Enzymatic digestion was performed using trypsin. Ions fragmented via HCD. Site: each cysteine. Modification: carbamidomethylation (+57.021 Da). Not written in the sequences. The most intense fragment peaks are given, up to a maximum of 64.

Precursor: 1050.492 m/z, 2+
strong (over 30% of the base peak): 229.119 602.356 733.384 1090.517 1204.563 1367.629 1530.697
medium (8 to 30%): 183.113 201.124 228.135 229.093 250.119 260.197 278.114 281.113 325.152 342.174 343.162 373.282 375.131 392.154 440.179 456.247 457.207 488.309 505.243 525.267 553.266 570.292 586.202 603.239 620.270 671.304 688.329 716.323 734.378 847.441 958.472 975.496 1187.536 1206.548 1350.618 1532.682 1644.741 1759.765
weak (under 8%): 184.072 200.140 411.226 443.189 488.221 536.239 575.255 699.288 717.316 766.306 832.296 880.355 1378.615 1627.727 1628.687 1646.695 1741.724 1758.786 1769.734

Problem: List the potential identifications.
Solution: IDINNYYNDQNMNDLIK, 99%

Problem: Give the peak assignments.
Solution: [(200.140, "int IN-CO"), (201.124, "a2"), (228.135, "int IN"), (229.093, "int NN"), (229.119, "b2"), (250.119, "int NY-CO"), (260.197, "y2"), (278.114, "int NY"), (343.162, "int DIN"), (373.282, "y3"), (456.247, "b4"), (457.207, "int DINN"), (488.309, "y4"), (505.243, "int INNY"), (553.266, "b5-NH3"), (570.292, "b5"), (602.356, "y5"), (716.323, "b6-NH3"), (733.384, "y6"), (847.441, "y7"), (958.472, "y8-NH3"), (975.496, "y8"), (1090.517, "y9"), (1187.536, "y10-NH3"), (1204.563, "y10"), (1350.618, "y11-NH3"), (1367.629, "y11"), (1530.697, "y12"), (1627.727, "y13-NH3"), (1644.741, "y13"), (1758.786, "y14")]

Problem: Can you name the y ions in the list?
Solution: y2, y3, y4, y5, y6, y7, y8, y9, y10, y11, y12, y13 and y14.

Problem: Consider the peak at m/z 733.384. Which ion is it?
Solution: The peak at m/z 733.384 is y6: the last 6 residues (MNDLIK), charge 1+.

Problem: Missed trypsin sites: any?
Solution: It has none.

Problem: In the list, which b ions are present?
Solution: b2, b4 and b5.